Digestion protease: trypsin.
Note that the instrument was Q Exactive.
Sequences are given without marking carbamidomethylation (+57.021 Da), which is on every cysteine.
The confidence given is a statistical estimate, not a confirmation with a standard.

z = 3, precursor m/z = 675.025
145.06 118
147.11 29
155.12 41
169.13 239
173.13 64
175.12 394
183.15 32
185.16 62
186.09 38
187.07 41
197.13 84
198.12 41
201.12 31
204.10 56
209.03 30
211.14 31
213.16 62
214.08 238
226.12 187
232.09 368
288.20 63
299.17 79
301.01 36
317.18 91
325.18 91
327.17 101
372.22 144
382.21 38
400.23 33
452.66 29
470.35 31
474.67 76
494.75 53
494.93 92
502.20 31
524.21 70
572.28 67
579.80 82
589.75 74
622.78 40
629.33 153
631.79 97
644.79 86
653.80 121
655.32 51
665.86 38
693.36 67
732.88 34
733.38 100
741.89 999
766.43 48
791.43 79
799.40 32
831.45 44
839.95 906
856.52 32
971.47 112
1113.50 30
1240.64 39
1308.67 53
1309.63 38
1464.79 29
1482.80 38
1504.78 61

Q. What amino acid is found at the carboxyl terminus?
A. Arginine, symbol R.

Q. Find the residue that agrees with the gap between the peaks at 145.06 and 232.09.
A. Gap 87.03: serine (S), residue mass 87.03.

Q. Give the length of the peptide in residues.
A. It contains 19 residues.

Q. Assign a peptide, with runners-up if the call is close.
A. SGSLPVPQVGLPYRPGQDR, firm, 99%

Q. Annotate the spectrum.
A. y1 175.12, y5 572.28, y8 2+ 494.75, y10 2+ 579.80, y11 2+ 629.33, y12 2+ 693.36, y13 2+ 741.89, y14 2+ 791.43, y15 2+ 839.95, b2 145.06, b3 232.09, y8-NH3 971.47, y11-NH3 1240.64, y13-H2O 2+ 732.88, y13-NH3 2+ 733.38, y15-NH3 2+ 831.45, b3-H2O 214.08, b4-H2O 327.17, a3 204.10, int(PV-CO) 169.13, int(SL-CO) 173.13, int(LP-CO) 183.15, int(GQ) 186.09, int(PV) 197.13, int(PQ-CO) 198.12, int(SL) 201.12, int(LP) 211.14, int(PQ) 226.12, int(VPQ) 325.18, int(PQVG) 382.21

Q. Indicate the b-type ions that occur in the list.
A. b2 and b3.

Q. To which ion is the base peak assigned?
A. The ion at m/z 741.89 is y13 2+, corresponding to the last 13 residues (PQVGLPYRPGQDR), charge 2+.